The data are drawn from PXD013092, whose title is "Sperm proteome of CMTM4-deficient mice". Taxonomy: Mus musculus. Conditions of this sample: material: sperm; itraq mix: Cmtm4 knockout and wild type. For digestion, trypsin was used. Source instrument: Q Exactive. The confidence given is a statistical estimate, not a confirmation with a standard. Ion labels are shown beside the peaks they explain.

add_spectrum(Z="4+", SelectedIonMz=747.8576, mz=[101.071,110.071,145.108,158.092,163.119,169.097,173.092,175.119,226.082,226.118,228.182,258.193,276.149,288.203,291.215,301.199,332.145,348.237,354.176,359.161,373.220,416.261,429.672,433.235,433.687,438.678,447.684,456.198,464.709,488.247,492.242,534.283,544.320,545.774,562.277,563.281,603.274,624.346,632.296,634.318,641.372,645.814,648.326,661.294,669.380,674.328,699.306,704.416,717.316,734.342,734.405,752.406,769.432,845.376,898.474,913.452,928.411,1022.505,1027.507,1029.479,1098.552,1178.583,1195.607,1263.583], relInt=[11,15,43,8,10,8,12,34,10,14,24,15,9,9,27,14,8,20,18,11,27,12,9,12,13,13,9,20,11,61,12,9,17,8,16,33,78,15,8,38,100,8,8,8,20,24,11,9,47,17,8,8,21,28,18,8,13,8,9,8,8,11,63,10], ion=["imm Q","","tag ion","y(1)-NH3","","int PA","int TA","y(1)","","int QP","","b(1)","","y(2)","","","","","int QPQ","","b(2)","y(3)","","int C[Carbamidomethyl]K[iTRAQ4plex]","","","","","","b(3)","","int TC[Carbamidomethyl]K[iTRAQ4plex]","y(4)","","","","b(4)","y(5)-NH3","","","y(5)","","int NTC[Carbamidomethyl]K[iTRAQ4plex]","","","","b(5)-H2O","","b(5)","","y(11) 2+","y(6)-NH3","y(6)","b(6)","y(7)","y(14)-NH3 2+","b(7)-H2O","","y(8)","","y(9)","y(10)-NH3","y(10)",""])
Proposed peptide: [iTRAQ4plex]-LDDDNQTAENTC[Carbamidomethyl]K[iTRAQ4plex]PAEEQPQQLR (99%)
Modifications: an iTRAQ 4-plex tag on the N-terminus, carbamidomethylation on C12 and an iTRAQ 4-plex tag on K13 | Elemental formula: C116[13C]6H198N36[15N]2O47S | Monoisotopic mass: 2987.4134 Da | Precursor error: -4.1 ppm | Matched intensity: 63% | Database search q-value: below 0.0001 | From protein: Sperm-associated microtubule inner protein 10 (Spmip10, Q9D9I1) | Residues: 14-36 | Precursor neutral mass: 2987.401 Da | Order not shown by the fragments: T7-C12